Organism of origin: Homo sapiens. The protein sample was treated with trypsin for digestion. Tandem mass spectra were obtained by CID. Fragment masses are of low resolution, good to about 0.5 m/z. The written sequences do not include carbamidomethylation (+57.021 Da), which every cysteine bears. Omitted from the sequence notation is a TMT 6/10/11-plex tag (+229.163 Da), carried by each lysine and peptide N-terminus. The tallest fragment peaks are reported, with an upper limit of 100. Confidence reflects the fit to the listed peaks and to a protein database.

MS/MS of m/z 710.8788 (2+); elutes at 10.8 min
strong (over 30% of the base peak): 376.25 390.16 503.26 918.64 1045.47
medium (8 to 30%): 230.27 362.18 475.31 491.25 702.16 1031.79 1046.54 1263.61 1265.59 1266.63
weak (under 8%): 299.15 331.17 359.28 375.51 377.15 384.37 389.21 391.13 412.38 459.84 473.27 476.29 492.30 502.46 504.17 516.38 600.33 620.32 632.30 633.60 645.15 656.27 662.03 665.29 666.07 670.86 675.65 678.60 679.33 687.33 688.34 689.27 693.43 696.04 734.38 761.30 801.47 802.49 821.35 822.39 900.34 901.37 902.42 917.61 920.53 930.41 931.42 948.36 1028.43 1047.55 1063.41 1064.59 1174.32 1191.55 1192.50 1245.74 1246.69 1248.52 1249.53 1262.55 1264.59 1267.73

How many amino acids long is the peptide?
Its length is 8 residues.

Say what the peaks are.
y1 376.25, y2 491.25, y3 620.32, y4 734.38, y5 821.35, y6 918.64, b1 390.16, b2 503.26, b4 687.33, b5 801.47, b6 930.41, b7 1045.47, a1 362.18, a2 475.31, a6 902.42, precursor-18^2 702.16, y1 iso1 377.15, b1 iso1 391.13, y2 iso1 492.30, b2 iso1 504.17, b4 iso1 688.34, b5 iso1 802.49, y5 iso1 822.39, b6 iso1 931.42, b7 iso1 1046.54

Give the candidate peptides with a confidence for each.
CLPSNEDK
Reliability: 99%